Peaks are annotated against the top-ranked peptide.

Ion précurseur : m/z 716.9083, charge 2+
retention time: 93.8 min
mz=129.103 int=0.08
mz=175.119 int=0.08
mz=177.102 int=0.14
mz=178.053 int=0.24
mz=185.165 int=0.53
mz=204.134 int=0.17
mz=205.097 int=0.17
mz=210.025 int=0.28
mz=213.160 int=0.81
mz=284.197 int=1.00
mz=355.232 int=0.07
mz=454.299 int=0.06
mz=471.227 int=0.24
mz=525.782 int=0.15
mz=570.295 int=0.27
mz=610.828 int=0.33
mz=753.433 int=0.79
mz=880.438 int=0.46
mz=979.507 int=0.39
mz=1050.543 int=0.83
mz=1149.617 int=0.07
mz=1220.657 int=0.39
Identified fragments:
m/z 175.119: y1 +R
m/z 880.438: y6
m/z 979.507: y7 +V
m/z 1050.543: y8 +A
m/z 525.782: y8 2+
m/z 1149.617: y9 +V
m/z 1220.657: y10 +A
m/z 610.828: y10 2+
m/z 213.160: b2 +VL
m/z 284.197: b3 +A
m/z 454.299: b5 +VA
m/z 185.165: a2
m/z 355.232: internal-LAVA
Call: VLAVAVYNHYKR, very strong, 99%
PTMs: none
Elemental formula: C67H105N19O16
Calculated monoisotopic mass: 1431.7987 Da
Share of listed intensity explained: 69%
Bond coverage: 6 of 11
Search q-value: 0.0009
From protein: ATP-dependent Clp protease ATP-binding subunit ClpX (clpX, Q88KI9)
Species: Pseudomonas putida
Measured neutral mass: 1431.802 Da
Stretches of unproven order: V1-L2, Y7-K11

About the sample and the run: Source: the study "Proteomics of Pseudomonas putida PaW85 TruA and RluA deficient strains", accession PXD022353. The material is from Pseudomonas putida KT2440. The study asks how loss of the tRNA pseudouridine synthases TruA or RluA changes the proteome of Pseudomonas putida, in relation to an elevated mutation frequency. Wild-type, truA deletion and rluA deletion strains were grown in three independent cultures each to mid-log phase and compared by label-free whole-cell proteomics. Conditions of this sample: strain: PaW85 (KT2440 isogenic); material: whole cells; genotype: wild type; medium: M9 glucose + casamino acids; time: mid-log phase. The protein sample was treated with trypsin for digestion. Instrument for these spectra: LTQ Orbitrap XL.